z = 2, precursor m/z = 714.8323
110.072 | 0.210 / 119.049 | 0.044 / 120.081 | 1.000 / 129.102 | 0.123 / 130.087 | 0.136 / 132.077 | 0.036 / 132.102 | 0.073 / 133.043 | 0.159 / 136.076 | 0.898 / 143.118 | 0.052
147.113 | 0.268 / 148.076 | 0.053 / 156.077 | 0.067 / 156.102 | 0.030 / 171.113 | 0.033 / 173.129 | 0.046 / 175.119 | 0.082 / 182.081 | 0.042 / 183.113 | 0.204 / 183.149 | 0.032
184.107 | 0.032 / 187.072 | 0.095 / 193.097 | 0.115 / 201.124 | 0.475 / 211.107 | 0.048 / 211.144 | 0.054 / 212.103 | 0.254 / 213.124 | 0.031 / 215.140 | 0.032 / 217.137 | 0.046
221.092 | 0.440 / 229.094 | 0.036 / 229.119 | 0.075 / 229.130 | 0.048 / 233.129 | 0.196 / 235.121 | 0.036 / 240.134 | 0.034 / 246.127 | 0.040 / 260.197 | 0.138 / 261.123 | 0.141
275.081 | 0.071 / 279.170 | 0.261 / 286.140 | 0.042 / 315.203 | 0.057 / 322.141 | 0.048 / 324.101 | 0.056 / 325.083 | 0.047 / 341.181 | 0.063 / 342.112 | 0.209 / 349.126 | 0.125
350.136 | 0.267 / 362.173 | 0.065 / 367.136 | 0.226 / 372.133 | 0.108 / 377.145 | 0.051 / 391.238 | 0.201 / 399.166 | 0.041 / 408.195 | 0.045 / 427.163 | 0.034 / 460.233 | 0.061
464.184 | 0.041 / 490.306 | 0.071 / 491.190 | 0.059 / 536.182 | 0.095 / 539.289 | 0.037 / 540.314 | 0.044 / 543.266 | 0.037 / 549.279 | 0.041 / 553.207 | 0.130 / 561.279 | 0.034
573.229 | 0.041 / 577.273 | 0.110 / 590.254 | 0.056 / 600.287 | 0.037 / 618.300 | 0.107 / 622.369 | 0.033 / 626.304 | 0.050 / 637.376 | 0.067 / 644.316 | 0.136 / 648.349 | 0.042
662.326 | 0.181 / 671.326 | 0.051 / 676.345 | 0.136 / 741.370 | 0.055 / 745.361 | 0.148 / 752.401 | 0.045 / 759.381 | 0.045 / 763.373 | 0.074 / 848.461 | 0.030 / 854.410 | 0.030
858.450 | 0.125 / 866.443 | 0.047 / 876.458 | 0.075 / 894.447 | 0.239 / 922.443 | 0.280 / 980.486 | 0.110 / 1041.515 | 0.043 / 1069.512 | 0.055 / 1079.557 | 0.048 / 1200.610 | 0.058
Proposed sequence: NDHPLVSLPNC(cam)Y
Posterior probability: 99%
PTMs: carbamidomethylation on C11 | Calculated monoisotopic mass: 1427.6503 Da | Matched intensity: 28% | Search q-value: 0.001 | Residues whose order the peaks leave open: N1-H3, P9-N10
Interpreted peaks: Imm-H at 110.072, Imm-C(cam) at 133.043, Imm-Y at 136.076, y1 at 182.081, y2-H2O at 324.101, y2 at 342.112, b3-H2O at 349.126, b3 at 367.136, PNC(cam) internal at 372.133, b4 at 464.184, y4-NH3 at 536.182, a5 at 549.279, y4 at 553.207, b5 at 577.273, a6 at 648.349, b6 at 676.345, b7-H2O at 745.361, b7 at 763.373, a8 at 848.461, b8-H2O at 858.450, b8 at 876.458

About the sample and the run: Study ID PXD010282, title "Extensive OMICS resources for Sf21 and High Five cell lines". Organisms in this study: Spodoptera frugiperda and Trichoplusia ni. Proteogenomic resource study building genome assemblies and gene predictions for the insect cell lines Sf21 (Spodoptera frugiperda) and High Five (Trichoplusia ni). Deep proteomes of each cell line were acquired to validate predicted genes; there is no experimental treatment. Experimental condition: strain: Sf21; material: cells; extract: tryptic peptides, high pH reversed-phase prefractionated; method: MaxQuant Andromeda peak list, HCD FTMS. Digestion protease: trypsin. These are deconvoluted peaks, so an ion of higher charge, the precursor included, can appear at its 1+ m/z.